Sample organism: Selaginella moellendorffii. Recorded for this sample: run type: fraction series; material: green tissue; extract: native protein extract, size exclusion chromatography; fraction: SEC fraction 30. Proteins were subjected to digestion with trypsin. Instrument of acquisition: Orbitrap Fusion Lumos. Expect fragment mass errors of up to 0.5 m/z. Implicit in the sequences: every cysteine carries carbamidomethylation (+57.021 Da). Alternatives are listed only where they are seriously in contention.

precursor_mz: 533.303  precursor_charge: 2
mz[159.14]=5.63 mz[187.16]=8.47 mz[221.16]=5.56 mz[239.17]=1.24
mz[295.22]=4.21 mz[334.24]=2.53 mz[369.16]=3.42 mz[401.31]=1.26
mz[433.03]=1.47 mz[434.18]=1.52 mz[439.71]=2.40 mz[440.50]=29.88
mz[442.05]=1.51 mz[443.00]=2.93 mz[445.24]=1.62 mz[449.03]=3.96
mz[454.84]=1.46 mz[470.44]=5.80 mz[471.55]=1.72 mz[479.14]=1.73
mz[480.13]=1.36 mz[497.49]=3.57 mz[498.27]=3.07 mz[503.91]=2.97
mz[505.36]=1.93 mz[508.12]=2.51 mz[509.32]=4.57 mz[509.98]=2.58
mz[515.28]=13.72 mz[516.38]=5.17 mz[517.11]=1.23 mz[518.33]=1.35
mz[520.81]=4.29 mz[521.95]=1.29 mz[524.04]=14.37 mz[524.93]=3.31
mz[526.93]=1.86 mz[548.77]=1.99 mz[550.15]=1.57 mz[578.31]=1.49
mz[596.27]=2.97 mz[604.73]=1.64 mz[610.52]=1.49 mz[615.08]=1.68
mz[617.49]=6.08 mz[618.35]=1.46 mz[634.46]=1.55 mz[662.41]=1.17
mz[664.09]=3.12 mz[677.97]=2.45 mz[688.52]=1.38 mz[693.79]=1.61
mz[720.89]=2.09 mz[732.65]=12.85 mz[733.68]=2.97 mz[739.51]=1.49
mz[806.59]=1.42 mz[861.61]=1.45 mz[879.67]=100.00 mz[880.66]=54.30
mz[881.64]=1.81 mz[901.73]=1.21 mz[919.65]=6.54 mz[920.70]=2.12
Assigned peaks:
* 159.14 = a(2)
* 187.16 = b(2)
* 334.24 = b(3)
* 440.50 = y(7)^2
* 470.44 = y(4)
* 471.55 = y(4) 13C
* 524.04 = prec-H2O^2
* 596.27 = b(5)
* 617.49 = y(5)
* 618.35 = y(5) 13C
* 732.65 = y(6)
* 733.68 = y(6) 13C
* 879.67 = y(7)
* 880.66 = y(7) 13C
* 919.65 = b(8)
* 920.70 = b(8) 13C
Top hit: SVFDFPLLK
Estimated confidence: 99%
Molecular formula: C53H80N10O13
Calculated monoisotopic mass: 1064.5906 Da
Share of listed intensity explained: 68%
Bonds covered: 5 of 8
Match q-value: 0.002
Measured neutral mass: 1064.591 Da
Termini: one end was not made by the enzyme